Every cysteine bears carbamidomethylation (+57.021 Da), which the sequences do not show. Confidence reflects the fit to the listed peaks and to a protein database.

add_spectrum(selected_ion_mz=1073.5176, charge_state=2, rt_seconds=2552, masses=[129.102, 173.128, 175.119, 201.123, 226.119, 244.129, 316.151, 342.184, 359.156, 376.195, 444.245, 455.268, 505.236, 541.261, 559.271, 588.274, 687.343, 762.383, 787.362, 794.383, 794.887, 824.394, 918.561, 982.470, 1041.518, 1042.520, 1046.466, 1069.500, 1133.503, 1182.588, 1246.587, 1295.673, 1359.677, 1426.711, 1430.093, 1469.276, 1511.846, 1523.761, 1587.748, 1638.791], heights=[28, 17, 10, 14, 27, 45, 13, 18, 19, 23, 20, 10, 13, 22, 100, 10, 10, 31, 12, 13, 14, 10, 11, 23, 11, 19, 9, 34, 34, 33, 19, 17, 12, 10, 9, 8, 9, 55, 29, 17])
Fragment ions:
559.27: b5
1523.76: y15-CH4SO
244.13: internal DK
1133.50: y11
1069.50: y11-CH4SO
1182.59: y12-CH4SO
762.38: y15-CH4SO++
1587.75: y15
376.20: y4
982.47: y10-CH4SO
541.26: b5-H2O
444.25: b4
359.16: internal DKD
1246.59: y12
342.18: internal PML
173.13: a2
1638.79: y16-CH4SO
1295.67: y13-CH4SO
794.89: y15++ M+1
201.12: b2
794.38: y15++
316.15: b3
505.24: y5
1359.68: y13
787.36: b7
1041.52: precursor-CH4SO++
1426.71: y14-CH4SO
455.27: internal PMLL
687.34: y7-CH4SO
175.12: y1
588.27: y6-CH4SO
1046.47: y10
Candidates, best first:
  SLDKDPMLLSGTHVM(+15.99)EGSGR (almost certain)
Mods: oxidation on M15
Mass error: +0.6 ppm
Intensity explained: 85%
Bonds covered: 11 of 19
Protein match: Plasma membrane calcium-transporting ATPase 4 (ATP2B4, P23634)
Position in protein: 249-268
Protein's organism: Homo sapiens
Residues the ladder does not order: S1-L2, P6-M7, G11-M15, G17-G19

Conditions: The biological source of the sample is Homo sapiens. Sample details: clinical group: histologically normal; time: adult; material: colon; extract: basic reversed-phase peptide fractionation; method: basic reversed-phase fractionation, LTQ Orbitrap Elite; fraction: 10. Proteolysis: trypsin. Fragment ions were generated by HCD.